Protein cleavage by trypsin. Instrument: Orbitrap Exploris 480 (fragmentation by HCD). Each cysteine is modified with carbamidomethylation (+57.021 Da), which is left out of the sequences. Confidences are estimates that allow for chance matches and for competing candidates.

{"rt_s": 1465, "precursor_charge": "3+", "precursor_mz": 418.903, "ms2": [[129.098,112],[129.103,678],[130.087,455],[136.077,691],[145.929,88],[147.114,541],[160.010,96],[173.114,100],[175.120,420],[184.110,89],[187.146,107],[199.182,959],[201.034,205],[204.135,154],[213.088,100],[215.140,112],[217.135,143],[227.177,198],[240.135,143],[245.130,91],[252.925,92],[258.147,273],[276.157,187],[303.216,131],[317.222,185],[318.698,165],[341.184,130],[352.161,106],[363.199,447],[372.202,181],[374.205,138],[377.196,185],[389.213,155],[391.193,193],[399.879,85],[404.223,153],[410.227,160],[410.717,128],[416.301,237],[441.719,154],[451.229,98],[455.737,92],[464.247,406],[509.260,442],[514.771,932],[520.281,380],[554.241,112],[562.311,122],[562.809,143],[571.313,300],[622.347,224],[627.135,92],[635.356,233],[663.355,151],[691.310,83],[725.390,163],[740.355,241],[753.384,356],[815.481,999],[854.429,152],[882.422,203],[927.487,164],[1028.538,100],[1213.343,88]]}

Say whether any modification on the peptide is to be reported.
No reportable modification.

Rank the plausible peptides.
{"LLTGGRHPFEK": 0.99}

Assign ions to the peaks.
y1 at 147.114, y2 at 276.157, y4 at 520.281, y8 at 927.487, y8^2 at 464.247, y9 at 1028.538, y9^2 at 514.771, y10^2 at 571.313, b2 at 227.177, y1-18 at 129.103, y1-17 at 130.087, y2-18 at 258.147, y8-17^2 at 455.737, y10-18^2 at 562.311, a2 at 199.182, internal TGGR at 372.202, y10-18^2 iso1 at 562.809

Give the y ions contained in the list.
y1, y2, y4, y8, y9 and y10.

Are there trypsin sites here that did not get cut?
n = 1; after R6.

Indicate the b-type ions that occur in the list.
b2.

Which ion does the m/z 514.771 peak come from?
The ion y9^2 gives the peak at m/z 514.771; it corresponds to the last 9 residues (TGGRHPFEK), charge 2+.